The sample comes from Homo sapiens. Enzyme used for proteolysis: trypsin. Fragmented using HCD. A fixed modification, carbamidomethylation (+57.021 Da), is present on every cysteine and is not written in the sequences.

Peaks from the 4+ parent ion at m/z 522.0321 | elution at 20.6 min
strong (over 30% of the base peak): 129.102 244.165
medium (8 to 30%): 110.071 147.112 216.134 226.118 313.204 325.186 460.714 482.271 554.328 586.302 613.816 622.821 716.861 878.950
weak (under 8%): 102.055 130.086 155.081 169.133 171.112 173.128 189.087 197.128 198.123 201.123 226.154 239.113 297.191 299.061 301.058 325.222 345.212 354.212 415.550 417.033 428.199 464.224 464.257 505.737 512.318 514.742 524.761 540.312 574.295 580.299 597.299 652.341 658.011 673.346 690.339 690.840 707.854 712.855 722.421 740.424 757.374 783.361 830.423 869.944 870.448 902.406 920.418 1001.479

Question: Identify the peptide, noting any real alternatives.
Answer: ISKPGAVSTPVKHADDHTPK (very strong)

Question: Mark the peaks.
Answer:
m/z 147.11: y1
m/z 244.17: y2
m/z 345.21: y3
m/z 482.27: y4
m/z 597.30: y5
m/z 783.36: y7
m/z 920.42: y8
m/z 460.71: y8++
m/z 524.76: y9++
m/z 574.30: y10++
m/z 622.82: y11++
m/z 415.55: y11+++
m/z 673.35: y12++
m/z 716.86: y13++
m/z 830.42: y16++
m/z 878.95: y17++
m/z 586.30: y17+++
m/z 658.01: y19+++
m/z 201.12: b2
m/z 554.33: b6
m/z 740.42: b8
m/z 129.10: y1-H2O
m/z 130.09: y1-NH3
m/z 226.15: y2-H2O
m/z 464.26: y4-H2O
m/z 902.41: y8-H2O
m/z 613.82: y11-H2O++
m/z 707.85: y13-H2O++
m/z 869.94: y17-H2O++
m/z 722.42: b8-H2O
m/z 173.13: a2
m/z 155.08: int PG
m/z 169.13: int PV-CO
m/z 171.11: int AV
m/z 189.09: int ST
m/z 197.13: int PV
m/z 198.12: int SK-H2O
m/z 216.13: int SK
m/z 226.12: int PGA
m/z 239.11: int HT
m/z 325.19: int PGAV
m/z 325.22: int PVK
m/z 354.21: int KPGA
m/z 110.07: immonium H
m/z 870.45: y17-H2O++ M+1

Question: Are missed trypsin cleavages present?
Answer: 1 missed: after K12.

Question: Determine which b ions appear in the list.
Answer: b2, b6 and b8.

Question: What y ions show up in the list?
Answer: y1, y2, y3, y4, y5, y7, y8, y9, y10, y11, y12, y13, y16, y17 and y19.

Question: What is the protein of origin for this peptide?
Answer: Tight junction protein 1 (TJP1, Q07157), residues 346 to 365.